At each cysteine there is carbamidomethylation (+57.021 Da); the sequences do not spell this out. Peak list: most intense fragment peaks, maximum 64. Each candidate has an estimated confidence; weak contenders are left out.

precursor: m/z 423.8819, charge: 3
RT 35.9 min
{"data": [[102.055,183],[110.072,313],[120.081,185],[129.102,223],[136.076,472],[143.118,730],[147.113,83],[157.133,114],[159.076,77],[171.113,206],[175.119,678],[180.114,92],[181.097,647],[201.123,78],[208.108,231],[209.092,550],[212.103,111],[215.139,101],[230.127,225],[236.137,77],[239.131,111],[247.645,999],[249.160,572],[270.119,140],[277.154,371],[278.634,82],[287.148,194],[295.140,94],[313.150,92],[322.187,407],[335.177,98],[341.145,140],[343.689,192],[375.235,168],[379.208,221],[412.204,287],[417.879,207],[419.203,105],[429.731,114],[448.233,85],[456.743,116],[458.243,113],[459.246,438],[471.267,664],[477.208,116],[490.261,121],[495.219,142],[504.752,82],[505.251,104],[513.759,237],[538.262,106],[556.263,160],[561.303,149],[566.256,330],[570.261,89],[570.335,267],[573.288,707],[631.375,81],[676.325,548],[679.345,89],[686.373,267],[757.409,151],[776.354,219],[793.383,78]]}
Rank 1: QPEGTALNHFR
P(correct): 99%
Not ruled out: none
Theoretical neutral mass: 1268.6262 Da
Explained intensity: 43%
Bonds covered: 8 of 10
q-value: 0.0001
From protein: Enhancer of mRNA-decapping protein 4 (Edc4, Q3UJB9)
Protein's organism: Mus musculus
Neutral mass: 1268.624 Da
Assignments: 573.288 y4; 175.119 y1; 209.092 b2-NH3; 459.246 y3; 322.187 y2; 566.256 b6-H2O; 110.072 H immonium; 686.373 y5; 513.759 y9-H2O^2+; 208.108 b2-H2O; 230.127 y3^2+; 379.208 y6^2+; 417.879 precursor-H2O^3+; 287.148 y4^2+; 343.689 y5^2+; 120.081 F immonium; 102.055 E immonium; 556.263 y4-NH3; 757.409 y6; 495.219 b5-H2O; 429.731 y7^2+; 458.243 y8^2+; 335.177 y5-NH3^2+; 679.345 b7-H2O; 278.634 y4-NH3^2+; 793.383 b8-H2O; 159.076 internal-GT

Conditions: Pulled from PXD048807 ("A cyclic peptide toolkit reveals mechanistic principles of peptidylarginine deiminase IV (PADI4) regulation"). Material from Mus musculus was analysed. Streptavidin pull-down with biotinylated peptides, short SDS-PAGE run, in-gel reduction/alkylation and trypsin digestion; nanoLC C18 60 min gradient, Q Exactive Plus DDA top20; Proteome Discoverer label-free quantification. Sample details: strain: E14 mouse embryonic stem cells; material: cell lysate; genotype: stable expression of human PADI4; extract: cyclic peptide pull-down. Cleavage enzyme: trypsin. Fragmentation by HCD.